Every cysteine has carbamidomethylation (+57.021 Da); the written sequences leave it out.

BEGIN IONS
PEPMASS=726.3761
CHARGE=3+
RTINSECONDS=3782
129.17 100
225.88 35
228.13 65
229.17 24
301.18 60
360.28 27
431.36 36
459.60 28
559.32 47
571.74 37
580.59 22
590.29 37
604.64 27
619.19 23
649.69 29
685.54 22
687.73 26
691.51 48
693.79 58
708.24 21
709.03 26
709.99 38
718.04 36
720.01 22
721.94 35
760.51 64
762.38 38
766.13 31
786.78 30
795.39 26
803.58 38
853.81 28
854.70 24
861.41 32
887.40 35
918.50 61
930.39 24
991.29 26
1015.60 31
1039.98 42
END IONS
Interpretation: VPYTEGLGLETVGVATDDKGR
Confidence: almost certain
Close rivals: nothing close
Monoisotopic mass: 2176.1012 Da; Precursor error: +2.4 ppm; Bond coverage: 11 of 20; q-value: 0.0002; Neutral mass: 2176.106 Da; Order not fixed by the main ion series: Y3-G6, G8-L9, E10-T11, T16-D18, K19-R21
Assigned peaks: y3 = 360.28 | y8 2+ = 431.36 | y9 2+ = 459.60 | b11 2+ = 580.59 | y5 or b5 = 590.29 | y6 = 691.51 | b14 2+ = 708.24 | b7 = 760.51 | y7 = 762.38 | y15 2+ = 766.13 | y8 = 861.41 | y9 = 918.50 | b9 = 930.39 | y19 2+ = 991.29 | y20 2+ = 1039.98

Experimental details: Taxon: Methylorubrum extorquens PA1. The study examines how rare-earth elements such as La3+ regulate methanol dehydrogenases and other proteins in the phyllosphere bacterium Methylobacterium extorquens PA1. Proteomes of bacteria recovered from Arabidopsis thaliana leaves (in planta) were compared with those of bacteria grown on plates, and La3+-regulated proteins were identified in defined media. The sample: strain: PA1; material: bacterial cells. The protease here was trypsin. Fragmentation was carried out by HCD, with Orbitrap Fusion as the instrument. Fragment masses are of low resolution, good to about 0.5 m/z.